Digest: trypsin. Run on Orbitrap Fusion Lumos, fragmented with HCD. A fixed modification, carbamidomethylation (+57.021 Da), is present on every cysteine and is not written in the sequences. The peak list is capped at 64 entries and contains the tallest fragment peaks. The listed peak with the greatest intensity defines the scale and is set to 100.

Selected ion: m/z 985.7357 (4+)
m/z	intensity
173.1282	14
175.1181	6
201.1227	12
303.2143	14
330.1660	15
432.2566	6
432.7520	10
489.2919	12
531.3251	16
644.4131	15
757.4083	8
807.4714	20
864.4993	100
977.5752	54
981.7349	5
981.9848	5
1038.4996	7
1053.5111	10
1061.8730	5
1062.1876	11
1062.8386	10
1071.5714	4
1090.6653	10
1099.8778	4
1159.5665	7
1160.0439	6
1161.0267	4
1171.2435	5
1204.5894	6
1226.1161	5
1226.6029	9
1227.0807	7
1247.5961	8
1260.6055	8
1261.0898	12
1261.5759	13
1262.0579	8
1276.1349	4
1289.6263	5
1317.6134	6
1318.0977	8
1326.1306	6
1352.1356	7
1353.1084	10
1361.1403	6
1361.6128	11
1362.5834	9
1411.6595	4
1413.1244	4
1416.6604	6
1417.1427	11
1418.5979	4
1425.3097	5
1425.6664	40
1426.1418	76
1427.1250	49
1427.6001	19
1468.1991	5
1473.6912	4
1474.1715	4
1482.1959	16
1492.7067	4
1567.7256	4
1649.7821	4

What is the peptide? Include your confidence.
  SLEVTNIAKDSMTVCWNRPDSDGGSEIIGYIVEKR (very strong, 99%)

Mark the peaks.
[(175.1181, "y1"), (303.2143, "y2"), (432.2566, "y3"), (531.3251, "y4"), (644.4131, "y5"), (807.4714, "y6"), (864.4993, "y7"), (432.7520, "y7²⁺"), (977.5752, "y8"), (489.2919, "y8²⁺"), (1090.6653, "y9"), (1326.1306, "y23²⁺"), (1492.7067, "y26²⁺"), (1171.2435, "y31³⁺"), (201.1227, "b2"), (330.1660, "b3"), (757.4083, "b7"), (1071.5714, "b10"), (1289.6263, "b12"), (1649.7821, "b15"), (1053.5111, "b18²⁺"), (1159.5665, "b20²⁺"), (1317.6134, "b24²⁺"), (1361.1403, "b25²⁺"), (1482.1959, "b27²⁺"), (1352.1356, "b25-H2O²⁺"), (1417.1427, "b26-NH3²⁺"), (1473.6912, "b27-NH3²⁺"), (173.1282, "a2")]

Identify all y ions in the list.
y1, y2, y3, y4, y5, y6, y7, y8, y9, y23, y26 and y31.

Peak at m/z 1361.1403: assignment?
The ion b25²⁺ gives the peak at m/z 1361.1403; it corresponds to the first 25 residues (SLEVTNIAKDSMTVCWNRPDSDGGS), charge 2+.